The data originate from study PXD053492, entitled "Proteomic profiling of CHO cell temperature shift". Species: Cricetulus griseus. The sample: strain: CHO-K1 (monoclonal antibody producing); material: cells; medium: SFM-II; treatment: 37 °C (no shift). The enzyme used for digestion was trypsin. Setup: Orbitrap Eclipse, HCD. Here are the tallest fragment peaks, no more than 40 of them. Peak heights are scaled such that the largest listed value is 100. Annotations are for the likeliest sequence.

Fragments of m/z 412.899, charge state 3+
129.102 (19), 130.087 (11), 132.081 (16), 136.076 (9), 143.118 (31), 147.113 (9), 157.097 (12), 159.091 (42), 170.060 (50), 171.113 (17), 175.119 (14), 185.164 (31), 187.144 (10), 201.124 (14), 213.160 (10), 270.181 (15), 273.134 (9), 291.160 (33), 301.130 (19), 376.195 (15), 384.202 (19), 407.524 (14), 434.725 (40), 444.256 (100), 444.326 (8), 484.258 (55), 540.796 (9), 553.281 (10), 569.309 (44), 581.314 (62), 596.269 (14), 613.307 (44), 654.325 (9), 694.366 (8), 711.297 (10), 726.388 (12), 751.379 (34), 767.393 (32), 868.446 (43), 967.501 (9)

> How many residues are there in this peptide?
Number of residues: 11.

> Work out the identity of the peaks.
175.119 is y1 +R; 444.256 is y4 +PTA; 581.314 is y5 +H; 291.160 is y5++; 767.393 is y6 +W; 384.202 is y6++; 868.446 is y7 +T; 434.725 is y7++; 967.501 is y8 +V; 484.258 is y8++; 540.796 is y9++ +I; 569.309 is y10++ +G; 157.097 is b2 +VG; 270.181 is b3 +I; 129.102 is a2; 143.118 is GI-CO internal; 171.113 is GI internal; 185.164 is IV-CO internal; 201.124 is VT internal; 213.160 is IV internal; 159.091 is W immonium

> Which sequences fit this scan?
VGIVTWHPTAR
ID confidence: near certain, 99%